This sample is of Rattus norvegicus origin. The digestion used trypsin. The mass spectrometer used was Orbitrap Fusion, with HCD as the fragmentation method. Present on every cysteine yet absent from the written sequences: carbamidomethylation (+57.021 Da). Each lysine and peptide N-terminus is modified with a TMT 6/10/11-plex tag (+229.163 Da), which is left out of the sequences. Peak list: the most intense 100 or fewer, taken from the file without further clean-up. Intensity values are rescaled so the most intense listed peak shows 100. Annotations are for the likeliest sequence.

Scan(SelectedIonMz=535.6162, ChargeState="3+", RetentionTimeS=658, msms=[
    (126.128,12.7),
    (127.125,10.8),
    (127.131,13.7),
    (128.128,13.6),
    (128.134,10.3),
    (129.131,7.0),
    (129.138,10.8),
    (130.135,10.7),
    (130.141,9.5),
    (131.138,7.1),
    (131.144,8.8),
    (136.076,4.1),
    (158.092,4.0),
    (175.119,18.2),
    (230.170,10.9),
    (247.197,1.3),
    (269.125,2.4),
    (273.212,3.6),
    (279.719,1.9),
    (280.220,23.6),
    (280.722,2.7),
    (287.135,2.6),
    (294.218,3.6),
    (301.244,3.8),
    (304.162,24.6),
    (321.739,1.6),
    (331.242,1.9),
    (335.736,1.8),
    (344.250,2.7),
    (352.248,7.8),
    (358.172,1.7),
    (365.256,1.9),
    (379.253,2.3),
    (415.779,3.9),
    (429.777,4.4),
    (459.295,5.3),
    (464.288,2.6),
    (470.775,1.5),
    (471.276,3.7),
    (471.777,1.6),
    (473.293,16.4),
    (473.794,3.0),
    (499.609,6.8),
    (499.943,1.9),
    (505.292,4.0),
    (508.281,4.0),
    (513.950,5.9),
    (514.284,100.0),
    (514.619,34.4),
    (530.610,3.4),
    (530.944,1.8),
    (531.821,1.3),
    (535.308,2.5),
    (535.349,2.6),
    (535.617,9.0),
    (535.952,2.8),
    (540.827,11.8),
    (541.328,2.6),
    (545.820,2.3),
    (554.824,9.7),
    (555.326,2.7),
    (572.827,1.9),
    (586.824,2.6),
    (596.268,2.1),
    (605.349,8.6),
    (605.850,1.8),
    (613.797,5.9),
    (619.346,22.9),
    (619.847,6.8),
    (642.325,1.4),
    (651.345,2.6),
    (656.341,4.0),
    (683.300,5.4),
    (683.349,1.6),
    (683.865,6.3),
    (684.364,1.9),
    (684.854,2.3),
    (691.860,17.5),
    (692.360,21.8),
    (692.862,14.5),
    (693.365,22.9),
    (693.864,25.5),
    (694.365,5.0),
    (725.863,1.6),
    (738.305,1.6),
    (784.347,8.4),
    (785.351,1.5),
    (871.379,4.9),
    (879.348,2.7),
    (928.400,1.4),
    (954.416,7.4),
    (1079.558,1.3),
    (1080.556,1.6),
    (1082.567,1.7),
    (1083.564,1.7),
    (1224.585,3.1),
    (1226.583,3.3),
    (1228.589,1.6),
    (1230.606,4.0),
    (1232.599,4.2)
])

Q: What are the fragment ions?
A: y1 +R (175.119), y2 +E (304.162), y4 +YE (596.268), y5 +S (683.300), y6 +T (784.347), y7 +S (871.379), b1^2 +K (294.218), b5^2 (505.292), b6^2 +Y (586.824), b7^2 +E (651.345), y1-NH3 (158.092), y2-NH3 (287.135), y8-CH4SO (954.416), precursor-CH4SO^3 (514.284), precursor^3 (535.617), Imm-Y (136.076), intact tag (230.170), reporter (126.128), reporter (127.125), reporter (127.131), reporter (128.128), reporter (128.134), reporter (129.131), reporter (129.138), reporter (130.135), reporter (130.141), reporter (131.138), reporter (131.144), precursor-CH4SO^3 M+1 (514.619), precursor^3 M+1 (535.952), y6 M+1 (785.351)

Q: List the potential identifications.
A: KM[Oxidation]STSYEER 0.99

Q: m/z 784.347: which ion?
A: At m/z 784.347 the ion is y6, which denotes the last 6 residues (TSYEER), charge 1+.